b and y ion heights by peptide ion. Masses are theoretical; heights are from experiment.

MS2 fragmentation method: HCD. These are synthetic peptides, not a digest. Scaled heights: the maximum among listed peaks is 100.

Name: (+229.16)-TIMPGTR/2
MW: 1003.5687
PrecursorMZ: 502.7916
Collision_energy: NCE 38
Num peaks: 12
175.119 86 y1
276.167 4 y2
331.218 40 b1
333.188 1 y3
430.241 36 y4
444.302 75 b2
561.281 18 y5
575.342 100 b3
672.395 2 b4
674.365 21 y6
729.417 22 b5
830.464 13 b6

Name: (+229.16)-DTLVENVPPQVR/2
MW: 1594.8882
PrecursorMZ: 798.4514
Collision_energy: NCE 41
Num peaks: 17
175.119 94 y1
274.187 11 y2
345.197 91 b1
446.245 87 b2
499.299 20 y4
559.329 100 b3
596.352 100 y5
658.397 70 b4
695.420 21 y6
787.440 81 b5
809.463 30 y7
901.483 90 b6
938.505 21 y8
1000.551 17 b7
1037.574 23 y9
1150.658 13 y10
1251.706 28 y11

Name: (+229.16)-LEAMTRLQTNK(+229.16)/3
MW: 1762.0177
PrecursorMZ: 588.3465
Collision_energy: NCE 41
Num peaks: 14
343.254 46 b1
376.276 100 y1
466.265 26 b6++
472.297 78 b2
490.319 55 y2
543.334 82 b3
586.837 11 b8++
591.366 87 y3
646.371 65 y9++
674.374 86 b4
710.893 25 y10++
719.425 43 y4
775.422 23 b5
832.509 48 y5

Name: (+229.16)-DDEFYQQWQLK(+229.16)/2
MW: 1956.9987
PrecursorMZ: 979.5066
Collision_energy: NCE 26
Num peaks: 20
345.197 33 b1
376.276 100 y1
460.224 76 b2
489.360 50 y2
589.267 45 b3
617.418 55 y3
736.335 43 b4
803.498 56 y4
899.398 49 b5
931.556 45 y5
1027.457 52 b6
1059.615 36 y6
1155.516 62 b7
1222.678 34 y7
1341.595 31 b8
1369.747 30 y8
1469.653 37 b9
1498.789 40 y9
1582.738 34 b10
1613.816 17 y10

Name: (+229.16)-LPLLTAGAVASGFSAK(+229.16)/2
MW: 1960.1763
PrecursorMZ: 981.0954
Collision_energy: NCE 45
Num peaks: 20
343.254 100 b1
376.276 37 y1
440.307 24 b2
447.313 19 y2
534.345 21 y3
553.391 30 b3
666.475 16 b4
681.413 7 y4
738.435 11 y5
767.523 7 b5
825.467 11 y6
838.560 3 b6
895.581 7 b7
896.504 11 y7
966.619 4 b8
995.572 4 y8
1066.609 2 y9
1123.631 3 y10
1194.668 2 y11
1295.716 1 y12

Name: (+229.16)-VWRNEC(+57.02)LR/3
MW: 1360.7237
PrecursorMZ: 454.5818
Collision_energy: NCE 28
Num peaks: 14
175.119 100 y1
288.203 21 y2
329.239 55 b1
336.213 47 b3++
346.163 8 y5++
393.235 13 b4++
448.234 68 y3
457.756 68 b5++
515.318 42 b2
517.253 16 y7++
537.771 84 b6++
577.276 29 y4
594.313 53 b7++
691.319 45 y5

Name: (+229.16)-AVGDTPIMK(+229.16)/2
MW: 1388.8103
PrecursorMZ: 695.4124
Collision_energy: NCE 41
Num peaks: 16
301.207 72 b1
376.276 53 y1
400.276 28 b2
457.297 12 b3
507.316 43 y2
572.324 100 b4
620.400 6 y3
673.372 28 b5
717.453 46 y4
770.425 8 b6
818.501 23 y5
883.509 12 b7
933.528 3 y6
990.549 10 y7
1014.549 4 b8
1089.618 4 y8

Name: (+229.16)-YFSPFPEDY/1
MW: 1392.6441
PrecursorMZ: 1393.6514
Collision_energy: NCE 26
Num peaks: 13
393.234 17 b1
523.203 30 y4
540.302 28 b2
627.334 71 b3
670.272 3 y5
724.387 3 b4
767.325 23 y6
854.357 11 y7
871.455 100 b5
968.508 2 b6
1001.425 5 y8
1097.551 19 b7
1212.578 74 b8